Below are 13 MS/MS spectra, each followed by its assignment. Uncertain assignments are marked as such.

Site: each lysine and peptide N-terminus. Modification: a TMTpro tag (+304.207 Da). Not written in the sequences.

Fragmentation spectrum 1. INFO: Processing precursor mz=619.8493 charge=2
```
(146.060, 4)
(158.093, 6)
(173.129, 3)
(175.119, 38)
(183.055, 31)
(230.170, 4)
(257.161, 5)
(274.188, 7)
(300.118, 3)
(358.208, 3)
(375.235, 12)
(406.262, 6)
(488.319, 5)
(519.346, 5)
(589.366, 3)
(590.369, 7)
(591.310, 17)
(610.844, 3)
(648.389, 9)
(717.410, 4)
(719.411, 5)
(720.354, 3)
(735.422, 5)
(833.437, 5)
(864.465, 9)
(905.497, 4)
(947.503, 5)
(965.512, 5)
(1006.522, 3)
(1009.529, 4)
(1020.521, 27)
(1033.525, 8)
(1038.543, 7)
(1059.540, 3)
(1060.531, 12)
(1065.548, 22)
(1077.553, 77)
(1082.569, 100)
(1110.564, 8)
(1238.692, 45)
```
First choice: TIESETVR
How sure: high
Modifications: only the fixed ones; Mass error: +0.1 ppm; Explained intensity: 36%; Protein match: Mitochondrial import inner membrane translocase subunit TIM44 (TIMM44, O43615); Species: Homo sapiens; Residues whose order the peaks leave open: none
Assignments:
precursor: 1238.692
y1: 175.119
y5: 591.310
y3: 375.235
b3: 648.389
b5: 864.465
y2: 274.188
y1-17: 158.093
b1: 406.262
b6: 965.512
b2: 519.346
b4: 735.422
b6-18: 947.503
y2-17: 257.161
y7: 833.437
b4-18: 717.410
y6: 720.354
y3-17: 358.208
precursor-18^2: 610.844

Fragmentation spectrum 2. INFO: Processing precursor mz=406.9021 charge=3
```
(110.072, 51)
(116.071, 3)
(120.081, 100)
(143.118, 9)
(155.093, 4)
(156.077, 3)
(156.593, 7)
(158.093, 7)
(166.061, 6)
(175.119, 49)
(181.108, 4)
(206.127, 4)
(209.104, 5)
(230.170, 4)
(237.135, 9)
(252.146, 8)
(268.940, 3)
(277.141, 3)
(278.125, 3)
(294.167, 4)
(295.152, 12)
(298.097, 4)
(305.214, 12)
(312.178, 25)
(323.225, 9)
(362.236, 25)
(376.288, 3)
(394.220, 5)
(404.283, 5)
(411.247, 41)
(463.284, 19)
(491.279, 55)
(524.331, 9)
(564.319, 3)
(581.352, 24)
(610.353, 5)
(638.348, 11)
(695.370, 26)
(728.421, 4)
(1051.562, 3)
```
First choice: GEFGIVHR
How sure: high
Modifications: only the fixed ones; Mass error: +0.3 ppm; Explained intensity: 86%; Protein match: Titin (TTN, Q8WZ42); Species: Homo sapiens; Residues whose order the peaks leave open: none
Assignments:
F immonium: 120.081
b2: 491.279
H immonium: 110.072
y1: 175.119
y3: 411.247
b4: 695.370
y2: 312.178
b1: 362.236
y5: 581.352
a2: 463.284
intact tag: 305.214
y2-17: 295.152
b3: 638.348
int(VH): 237.135
y4: 524.331
y2^2: 156.593
y1-17: 158.093
a3: 610.353
y3-17: 394.220
y3^2: 206.127
y6: 728.421
y2-18: 294.167

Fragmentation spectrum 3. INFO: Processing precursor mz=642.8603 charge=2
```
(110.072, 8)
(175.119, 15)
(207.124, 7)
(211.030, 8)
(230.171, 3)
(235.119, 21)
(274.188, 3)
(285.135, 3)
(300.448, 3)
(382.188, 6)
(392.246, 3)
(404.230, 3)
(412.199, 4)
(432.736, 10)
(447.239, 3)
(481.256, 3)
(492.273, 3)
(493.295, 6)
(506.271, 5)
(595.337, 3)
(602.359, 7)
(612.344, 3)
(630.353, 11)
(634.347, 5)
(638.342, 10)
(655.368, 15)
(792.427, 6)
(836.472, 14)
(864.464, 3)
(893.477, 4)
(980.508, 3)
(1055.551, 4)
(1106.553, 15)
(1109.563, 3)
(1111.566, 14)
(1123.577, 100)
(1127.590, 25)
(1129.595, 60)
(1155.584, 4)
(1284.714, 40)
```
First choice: STHPHFVR
How sure: high
Modifications: only the fixed ones; Mass error: +0.1 ppm; Explained intensity: 39%; Residues whose order the peaks leave open: P4-H5
Assignments:
precursor: 1284.714
y1: 175.119
y5: 655.368
a5: 836.472
b3: 630.353
b5^2: 432.736
y5-17: 638.342
H immonium: 110.072
a3: 602.359
b2: 493.295
y6: 792.427
int(PHF): 382.188
precursor-17^2: 634.347
b6^2: 506.271
y7: 893.477
int(PHFV): 481.256
y2: 274.188
b5: 864.464
b1: 392.246
b3-18: 612.344
y3-17: 404.230
y7^2: 447.239

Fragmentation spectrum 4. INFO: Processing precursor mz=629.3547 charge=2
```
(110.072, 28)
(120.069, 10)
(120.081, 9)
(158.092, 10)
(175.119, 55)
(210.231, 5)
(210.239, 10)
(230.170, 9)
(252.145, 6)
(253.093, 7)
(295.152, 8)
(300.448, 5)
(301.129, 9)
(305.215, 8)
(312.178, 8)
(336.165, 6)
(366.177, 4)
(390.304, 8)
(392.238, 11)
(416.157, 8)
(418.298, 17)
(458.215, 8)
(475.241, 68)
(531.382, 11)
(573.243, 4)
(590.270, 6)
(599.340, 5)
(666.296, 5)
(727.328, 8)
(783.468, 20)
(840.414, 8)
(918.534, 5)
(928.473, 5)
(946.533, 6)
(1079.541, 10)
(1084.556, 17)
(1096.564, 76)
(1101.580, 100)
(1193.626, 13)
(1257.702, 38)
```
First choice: LLHDYHR
How sure: high
Modifications: only the fixed ones; Mass error: -0.2 ppm; Explained intensity: 56%; Residues whose order the peaks leave open: none
Assignments:
y3: 475.241
y1: 175.119
precursor: 1257.702
H immonium: 110.072
b4: 783.468
b1: 418.298
b2: 531.382
b4^2: 392.238
y1-17: 158.092
int(YH): 301.129
a1: 390.304
y6: 840.414
y2-17: 295.152
y5: 727.328
y3-17: 458.215
intact tag: 305.215
y2: 312.178
int(HDY): 416.157
int(HD): 253.093
b5: 946.533
y4: 590.270
a5: 918.534
int(LHD): 366.177
y4-17: 573.243

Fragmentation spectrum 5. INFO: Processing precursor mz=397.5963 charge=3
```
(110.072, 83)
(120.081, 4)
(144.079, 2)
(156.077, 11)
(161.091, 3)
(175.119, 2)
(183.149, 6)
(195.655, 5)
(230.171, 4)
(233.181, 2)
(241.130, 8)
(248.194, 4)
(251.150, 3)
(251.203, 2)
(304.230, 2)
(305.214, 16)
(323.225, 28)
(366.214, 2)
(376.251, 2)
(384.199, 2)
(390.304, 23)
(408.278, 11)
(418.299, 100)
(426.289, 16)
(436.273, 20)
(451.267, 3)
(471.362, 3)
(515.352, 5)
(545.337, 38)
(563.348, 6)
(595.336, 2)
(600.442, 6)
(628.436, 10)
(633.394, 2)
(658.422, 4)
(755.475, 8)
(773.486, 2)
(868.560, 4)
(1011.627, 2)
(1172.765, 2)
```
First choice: no peptide assigned

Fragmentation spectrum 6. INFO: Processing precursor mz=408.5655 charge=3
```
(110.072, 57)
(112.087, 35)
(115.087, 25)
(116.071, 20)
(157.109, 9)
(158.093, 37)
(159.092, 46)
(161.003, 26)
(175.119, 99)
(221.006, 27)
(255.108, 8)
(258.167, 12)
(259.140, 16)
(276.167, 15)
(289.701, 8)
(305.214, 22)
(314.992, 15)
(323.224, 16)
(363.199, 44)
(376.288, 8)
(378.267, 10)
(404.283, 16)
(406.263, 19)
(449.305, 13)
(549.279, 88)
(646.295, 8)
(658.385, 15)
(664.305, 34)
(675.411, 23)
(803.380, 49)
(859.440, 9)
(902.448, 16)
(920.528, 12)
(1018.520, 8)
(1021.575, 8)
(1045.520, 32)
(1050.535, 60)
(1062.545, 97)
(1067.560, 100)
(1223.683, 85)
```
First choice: VRDWSTR
How sure: high
Modifications: only the fixed ones; Mass error: +0.3 ppm; Explained intensity: 52%; Protein match: Scaffold protein ILK (ILK, Q13418); Species: Homo sapiens; Residues whose order the peaks leave open: none
Assignments:
y1: 175.119
y4: 549.279
precursor: 1223.683
y6-17: 803.380
W immonium: 159.092
y3: 363.199
y1-17: 158.093
R-17 immonium: 112.087
y5: 664.305
b3: 675.411
intact tag: 305.214
b1: 404.283
y2-17: 259.140
b3-17: 658.385
y2: 276.167
y1-18: 157.109
a1: 376.288
y5-18: 646.295

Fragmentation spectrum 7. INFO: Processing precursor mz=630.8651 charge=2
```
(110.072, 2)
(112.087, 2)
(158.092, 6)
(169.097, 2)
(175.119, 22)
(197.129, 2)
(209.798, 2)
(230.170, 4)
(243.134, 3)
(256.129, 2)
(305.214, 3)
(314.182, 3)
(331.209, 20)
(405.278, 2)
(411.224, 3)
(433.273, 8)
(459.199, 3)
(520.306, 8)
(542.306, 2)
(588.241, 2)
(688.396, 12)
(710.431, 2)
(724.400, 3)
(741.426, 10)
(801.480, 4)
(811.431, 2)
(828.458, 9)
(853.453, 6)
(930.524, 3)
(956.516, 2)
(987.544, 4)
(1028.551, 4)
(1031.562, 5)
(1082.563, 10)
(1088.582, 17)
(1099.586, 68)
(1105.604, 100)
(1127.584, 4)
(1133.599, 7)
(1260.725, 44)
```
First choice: QSPQLEVR
How sure: medium
Assignments:
precursor: 1260.725
y1: 175.119
y6: 741.426
y7: 828.458
b1: 433.273
b2: 520.306
y1-17: 158.092
b6: 987.544
intact tag: 305.214
y6-17: 724.400
R-17 immonium: 112.087
a1: 405.278
y7-17: 811.431

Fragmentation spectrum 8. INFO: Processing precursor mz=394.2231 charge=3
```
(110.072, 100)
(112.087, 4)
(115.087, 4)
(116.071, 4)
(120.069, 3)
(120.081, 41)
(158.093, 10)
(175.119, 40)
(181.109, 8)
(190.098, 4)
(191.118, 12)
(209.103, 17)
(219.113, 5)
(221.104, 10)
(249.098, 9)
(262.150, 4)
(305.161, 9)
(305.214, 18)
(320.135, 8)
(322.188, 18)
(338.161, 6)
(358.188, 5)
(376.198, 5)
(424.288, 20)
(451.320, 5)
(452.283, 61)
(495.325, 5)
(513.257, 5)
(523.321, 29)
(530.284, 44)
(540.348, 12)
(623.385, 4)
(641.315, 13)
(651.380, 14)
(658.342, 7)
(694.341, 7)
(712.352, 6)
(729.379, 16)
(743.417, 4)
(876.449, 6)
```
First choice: FAQHAFR
How sure: medium
Assignments:
H immonium: 110.072
b1: 452.283
y4: 530.284
F immonium: 120.081
y1: 175.119
b2: 523.321
a1: 424.288
intact tag: 305.214
y2: 322.188
int(HA): 209.103
y6: 729.379
b3: 651.380
y5-17: 641.315
int(AF-28): 191.118
y1-17: 158.093
y2-17: 305.161
int(HA-28): 181.109
y5: 658.342
y6-17: 712.352
a2: 495.325
int(AF): 219.113
y4-17: 513.257
y3-17: 376.198
a3: 623.385
R-17 immonium: 112.087

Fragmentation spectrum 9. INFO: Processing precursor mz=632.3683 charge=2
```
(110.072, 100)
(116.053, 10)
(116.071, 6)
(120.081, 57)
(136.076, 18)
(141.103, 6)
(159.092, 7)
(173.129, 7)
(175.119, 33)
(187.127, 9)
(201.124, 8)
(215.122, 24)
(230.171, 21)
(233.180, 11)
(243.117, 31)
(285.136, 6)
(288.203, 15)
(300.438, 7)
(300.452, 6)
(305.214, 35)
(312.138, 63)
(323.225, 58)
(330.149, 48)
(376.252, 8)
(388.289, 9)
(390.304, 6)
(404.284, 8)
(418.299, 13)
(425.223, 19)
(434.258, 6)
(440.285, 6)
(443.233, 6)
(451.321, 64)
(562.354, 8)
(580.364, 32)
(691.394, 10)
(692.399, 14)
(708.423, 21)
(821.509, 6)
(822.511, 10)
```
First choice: unidentified

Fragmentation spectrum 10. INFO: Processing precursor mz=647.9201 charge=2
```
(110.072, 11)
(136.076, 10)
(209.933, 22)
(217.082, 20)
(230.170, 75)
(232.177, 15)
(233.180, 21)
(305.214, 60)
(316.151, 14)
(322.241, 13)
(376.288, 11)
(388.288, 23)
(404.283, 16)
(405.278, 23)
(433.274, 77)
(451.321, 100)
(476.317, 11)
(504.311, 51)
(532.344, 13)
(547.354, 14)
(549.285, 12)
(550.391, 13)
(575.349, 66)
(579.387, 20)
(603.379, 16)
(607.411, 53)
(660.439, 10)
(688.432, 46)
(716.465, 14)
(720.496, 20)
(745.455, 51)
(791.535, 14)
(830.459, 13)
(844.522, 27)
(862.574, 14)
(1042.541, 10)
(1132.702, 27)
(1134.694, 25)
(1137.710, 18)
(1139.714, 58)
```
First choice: QAALGVK
How sure: fairly high
Modifications: only the fixed ones; Mass error: -0.7 ppm; Explained intensity: 58%; Residues whose order the peaks leave open: none
Assignments:
y1: 451.321
b1: 433.274
b3: 575.349
intact tag: 305.214
y3: 607.411
b2: 504.311
b5: 745.455
b4: 688.432
b6: 844.522
a1: 405.278
y4: 720.496
y5: 791.535
a3: 547.354
y6: 862.574
y2: 550.391
a2: 476.317
a4: 660.439

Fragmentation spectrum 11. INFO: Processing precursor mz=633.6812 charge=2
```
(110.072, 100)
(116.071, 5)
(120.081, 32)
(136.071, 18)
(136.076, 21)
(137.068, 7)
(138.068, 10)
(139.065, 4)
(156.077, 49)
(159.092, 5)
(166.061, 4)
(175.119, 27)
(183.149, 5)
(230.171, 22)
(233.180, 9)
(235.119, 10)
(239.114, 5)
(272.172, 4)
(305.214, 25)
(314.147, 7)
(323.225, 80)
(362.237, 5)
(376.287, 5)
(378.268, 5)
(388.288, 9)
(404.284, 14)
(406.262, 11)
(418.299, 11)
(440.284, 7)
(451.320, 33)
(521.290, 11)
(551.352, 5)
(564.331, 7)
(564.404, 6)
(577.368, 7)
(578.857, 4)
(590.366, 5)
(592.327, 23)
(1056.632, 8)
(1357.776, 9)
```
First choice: no reliable match

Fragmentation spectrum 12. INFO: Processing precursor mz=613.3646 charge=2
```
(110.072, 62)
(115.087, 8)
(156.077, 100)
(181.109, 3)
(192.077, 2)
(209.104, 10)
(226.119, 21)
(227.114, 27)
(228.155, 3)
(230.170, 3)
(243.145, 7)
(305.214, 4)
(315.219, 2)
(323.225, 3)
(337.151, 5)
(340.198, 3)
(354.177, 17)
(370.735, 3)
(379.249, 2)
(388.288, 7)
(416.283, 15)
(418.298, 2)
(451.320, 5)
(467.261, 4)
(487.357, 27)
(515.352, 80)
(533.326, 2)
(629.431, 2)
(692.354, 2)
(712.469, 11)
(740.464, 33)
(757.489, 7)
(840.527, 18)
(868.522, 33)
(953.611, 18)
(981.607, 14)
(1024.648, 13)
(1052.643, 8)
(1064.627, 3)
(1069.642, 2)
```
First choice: no peptide assigned

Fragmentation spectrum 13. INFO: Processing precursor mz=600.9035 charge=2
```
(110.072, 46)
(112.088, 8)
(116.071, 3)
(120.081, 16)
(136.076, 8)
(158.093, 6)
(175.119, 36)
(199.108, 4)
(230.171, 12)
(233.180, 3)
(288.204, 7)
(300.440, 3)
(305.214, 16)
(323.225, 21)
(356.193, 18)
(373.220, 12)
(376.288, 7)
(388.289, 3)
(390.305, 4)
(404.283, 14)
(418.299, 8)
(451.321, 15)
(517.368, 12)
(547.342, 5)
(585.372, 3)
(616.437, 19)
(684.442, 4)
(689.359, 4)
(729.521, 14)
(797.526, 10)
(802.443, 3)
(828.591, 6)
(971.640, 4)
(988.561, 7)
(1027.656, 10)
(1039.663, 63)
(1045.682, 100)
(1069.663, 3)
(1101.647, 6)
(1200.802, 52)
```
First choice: VLVLVPTR
How sure: fairly high
Modifications: only the fixed ones; Mass error: -0.2 ppm; Explained intensity: 40%; Protein match: Probable ATP-dependent RNA helicase DDX27 (DDX27, Q96GQ7); Species: Homo sapiens; Residues whose order the peaks leave open: P6-T7
Assignments:
precursor: 1200.802
y1: 175.119
b3: 616.437
y3-17: 356.193
intact tag: 305.214
b4: 729.521
b1: 404.283
y3: 373.220
b2: 517.368
y7: 797.526
R-17 immonium: 112.088
a1: 376.288
y1-17: 158.093
b5: 828.591
y6: 684.442
y5: 585.372

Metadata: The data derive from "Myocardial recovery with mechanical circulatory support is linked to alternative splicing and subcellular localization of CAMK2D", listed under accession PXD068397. Taxon: Homo sapiens. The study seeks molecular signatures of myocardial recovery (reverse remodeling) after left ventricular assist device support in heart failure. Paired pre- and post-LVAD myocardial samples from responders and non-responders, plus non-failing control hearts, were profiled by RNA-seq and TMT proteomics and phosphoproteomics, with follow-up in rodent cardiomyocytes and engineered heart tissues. Proteins were digested with trypsin. Mass spectrometer: Q Exactive HF-X. Where isotope peaks gave a fragment's charge, it was converted to its singly charged m/z.